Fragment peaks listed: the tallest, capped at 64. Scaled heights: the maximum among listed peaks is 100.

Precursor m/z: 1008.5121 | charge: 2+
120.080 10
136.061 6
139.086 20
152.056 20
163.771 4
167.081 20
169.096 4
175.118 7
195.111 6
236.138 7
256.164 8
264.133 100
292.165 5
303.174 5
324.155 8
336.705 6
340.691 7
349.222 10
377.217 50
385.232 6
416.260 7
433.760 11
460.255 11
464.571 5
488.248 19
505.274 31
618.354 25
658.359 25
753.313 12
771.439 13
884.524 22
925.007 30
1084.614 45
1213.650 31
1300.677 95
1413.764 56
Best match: S(+79.97)PPLQLSEAELLNQLQR, confident, 99%
Modified residues: phosphorylation on S1 | Molecular formula: C84H143N24O31P | Precursor mass error: +0.4 ppm | Bonds covered: 11 of 16 | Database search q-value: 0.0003 | From protein: Zinc finger protein 646 (ZNF646, O15015) | Precursor neutral mass: 2015.010 Da
Ion assignments:
175.12: y1
303.17: y2
416.26: y3
658.36: y5
771.44: y6
884.52: y7
1084.61: y9
1213.65: y10
1300.68: y11
1413.76: y12
925.01: y16^2
167.08: b2-98
264.13: b3-98
377.22: b4-98
505.27: b5-98
618.35: b6-98
195.11: internal-PP

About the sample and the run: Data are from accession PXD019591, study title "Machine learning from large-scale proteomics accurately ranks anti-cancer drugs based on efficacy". Species sampled: Homo sapiens. Protease for the digest: trypsin. Data acquired on Q Exactive Plus.